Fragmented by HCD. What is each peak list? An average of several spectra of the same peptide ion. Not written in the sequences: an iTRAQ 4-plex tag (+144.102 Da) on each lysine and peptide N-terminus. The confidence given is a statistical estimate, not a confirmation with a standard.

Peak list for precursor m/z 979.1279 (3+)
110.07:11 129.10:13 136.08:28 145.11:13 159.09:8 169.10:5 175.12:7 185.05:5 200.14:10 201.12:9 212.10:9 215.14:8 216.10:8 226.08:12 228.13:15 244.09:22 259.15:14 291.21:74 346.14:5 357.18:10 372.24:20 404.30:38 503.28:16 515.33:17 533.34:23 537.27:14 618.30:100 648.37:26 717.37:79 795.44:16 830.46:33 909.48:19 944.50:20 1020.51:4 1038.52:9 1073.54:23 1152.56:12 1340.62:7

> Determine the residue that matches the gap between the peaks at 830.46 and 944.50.
The match is asparagine (N): gap 114.04, residue mass 114.04.

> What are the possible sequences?
NIMDVLNEFSSSNGMNENFDELK
Assignment confidence: 99%

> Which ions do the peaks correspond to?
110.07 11 unknown
129.10 13 unknown
136.08 28 unknown
145.11 13 whole tag
159.09 8 unknown
169.10 5 unknown
175.12 7 unknown
185.05 5 unknown
200.14 10 internal-LN-CO
201.12 9 unknown
212.10 9 unknown
215.14 8 unknown
216.10 8 internal-NE-CO
226.08 12 internal-NE-H2O
228.13 15 internal-LN
244.09 22 internal-NE
259.15 14 b1
291.21 74 y1
346.14 5 internal-MDV
357.18 10 internal-LNE
372.24 20 b2
404.30 38 y2
503.28 16 b3
515.33 17 y3-H2O
533.34 23 y3
537.27 14 unknown
618.30 100 b4
648.37 26 y4
717.37 79 b5
795.44 16 y5
830.46 33 b6
909.48 19 y6
944.50 20 b7
1020.51 4 y7-H2O
1038.52 9 y7
1073.54 23 b8
1152.56 12 y8
1340.62 7 y10

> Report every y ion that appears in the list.
y1, y2, y3, y4, y5, y6, y7, y8 and y10.

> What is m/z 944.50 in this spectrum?
Peak at m/z 944.50, assigned b7: the first 7 residues (NIMDVLN), charge 1+.